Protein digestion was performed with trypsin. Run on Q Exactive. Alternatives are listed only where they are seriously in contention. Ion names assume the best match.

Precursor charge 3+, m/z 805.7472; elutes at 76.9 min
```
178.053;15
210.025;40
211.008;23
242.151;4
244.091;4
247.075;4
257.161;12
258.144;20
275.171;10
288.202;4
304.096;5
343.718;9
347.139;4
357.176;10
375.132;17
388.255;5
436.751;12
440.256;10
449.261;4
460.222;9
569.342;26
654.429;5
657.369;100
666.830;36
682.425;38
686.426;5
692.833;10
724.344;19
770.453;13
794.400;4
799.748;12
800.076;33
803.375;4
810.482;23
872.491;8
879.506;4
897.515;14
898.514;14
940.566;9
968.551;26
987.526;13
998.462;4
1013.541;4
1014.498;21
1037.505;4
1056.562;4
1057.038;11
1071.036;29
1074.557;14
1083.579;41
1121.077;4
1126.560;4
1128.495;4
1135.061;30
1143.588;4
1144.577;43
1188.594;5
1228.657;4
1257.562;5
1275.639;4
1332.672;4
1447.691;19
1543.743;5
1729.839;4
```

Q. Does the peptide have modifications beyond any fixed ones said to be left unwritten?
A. Yes, deamidation on N10.

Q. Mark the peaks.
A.
242.151: int(LQ)
244.091: int(AN(deam)G)
257.161: y2-H2O
258.144: y2-NH3
275.171: y2
343.718: y6 2+
388.255: y3
436.751: y8 2+
440.256: b8-H2O 2+
449.261: b8 2+
569.342: b5
654.429: a6
666.830: y13 2+
682.425: b6
686.426: y6
724.344: y14 2+
799.748: p-H2O 3+
800.076: p-NH3 3+
803.375: y16 2+
810.482: b7
872.491: y8
879.506: b8-H2O
897.515: b8
898.514: b8 isotope
968.551: b9
987.526: y9
1014.498: b20 2+
1071.036: b21 2+
1074.557: y10
1083.579: b10
1126.560: b22-NH3 2+
1135.061: b22 2+
1188.594: y11
1275.639: y12
1447.691: y14
1543.743: b15

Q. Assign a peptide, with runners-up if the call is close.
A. {"IRDLALQSAN(deam)GSNSDADRAALQK": "almost certain, 99%"}

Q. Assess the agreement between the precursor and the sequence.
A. Computed m/z 805.7456, giving +2.0 ppm error.

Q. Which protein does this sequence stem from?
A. B-type flagellin (fliC, P72151), residues 92 to 114.

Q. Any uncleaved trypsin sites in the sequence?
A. 2; cleavage was missed after R2 and R18.